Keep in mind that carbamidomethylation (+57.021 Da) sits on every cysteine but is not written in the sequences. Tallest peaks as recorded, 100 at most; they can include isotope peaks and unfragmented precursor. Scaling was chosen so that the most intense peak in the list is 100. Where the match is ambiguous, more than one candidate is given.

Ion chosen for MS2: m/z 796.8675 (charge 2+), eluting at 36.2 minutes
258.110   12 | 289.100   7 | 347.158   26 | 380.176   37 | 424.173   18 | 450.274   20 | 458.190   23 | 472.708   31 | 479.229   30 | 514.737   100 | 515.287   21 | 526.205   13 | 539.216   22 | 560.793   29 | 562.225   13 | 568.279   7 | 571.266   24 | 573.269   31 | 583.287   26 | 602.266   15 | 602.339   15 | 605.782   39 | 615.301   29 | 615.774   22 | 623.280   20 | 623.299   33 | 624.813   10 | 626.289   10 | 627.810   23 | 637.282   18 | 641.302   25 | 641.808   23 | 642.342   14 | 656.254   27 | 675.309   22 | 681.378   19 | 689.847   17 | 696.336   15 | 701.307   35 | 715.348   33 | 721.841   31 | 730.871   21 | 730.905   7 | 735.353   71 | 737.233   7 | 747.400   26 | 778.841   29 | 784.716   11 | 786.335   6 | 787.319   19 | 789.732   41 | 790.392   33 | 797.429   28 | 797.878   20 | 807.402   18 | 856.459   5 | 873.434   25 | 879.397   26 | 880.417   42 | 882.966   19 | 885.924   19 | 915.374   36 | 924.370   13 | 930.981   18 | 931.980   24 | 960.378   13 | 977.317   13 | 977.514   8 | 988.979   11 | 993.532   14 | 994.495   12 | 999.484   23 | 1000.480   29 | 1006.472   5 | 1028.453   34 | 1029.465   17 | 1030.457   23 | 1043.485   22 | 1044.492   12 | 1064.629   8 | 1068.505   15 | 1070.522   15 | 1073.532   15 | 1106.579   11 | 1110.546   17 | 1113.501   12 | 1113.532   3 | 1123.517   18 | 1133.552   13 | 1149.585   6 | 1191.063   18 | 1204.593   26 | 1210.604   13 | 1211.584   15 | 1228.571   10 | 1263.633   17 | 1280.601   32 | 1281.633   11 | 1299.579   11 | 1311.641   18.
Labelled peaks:
807.402,y(8)
526.205,b(4)
786.335,b(6)
915.374,b(7)
458.190,b(7) 2+
1028.453,b(8)
514.737,b(8) 2+
571.266,b(9) 2+
1228.571,b(10)
1299.579,b(11)
347.158,y(4)-H2O
1123.517,b(9)-H2O
605.782,b(10)-H2O 2+
641.302,b(11)-H2O 2+
735.353,b(13)-H2O 2+
641.808,b(11)-H2O 2+ isotope
1029.465,b(8) isotope
Leading candidate: HMEQPYELLSATSS
Conf.: 0.98
Alternatives: none
Chemical formula: C68H105N17O25S
Cleavages seen: 7 of 13
Source protein: Dihydrolipoamide acetyltransferase component of pyruvate dehydrogenase complex (DLA3p, A8HYH4)
Position in protein: 630-643
Neutral mass: 1591.720 Da

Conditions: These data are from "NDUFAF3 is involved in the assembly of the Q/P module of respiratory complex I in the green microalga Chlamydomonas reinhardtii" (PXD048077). The sample was prepared from Chlamydomonas reinhardtii. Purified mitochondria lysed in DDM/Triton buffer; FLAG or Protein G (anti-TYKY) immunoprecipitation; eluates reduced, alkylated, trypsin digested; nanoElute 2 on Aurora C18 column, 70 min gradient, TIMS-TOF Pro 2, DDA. Sample details: material: purified mitochondria; extract: immunoprecipitation eluate. Digestion protease: trypsin. Data acquired on Q Exactive.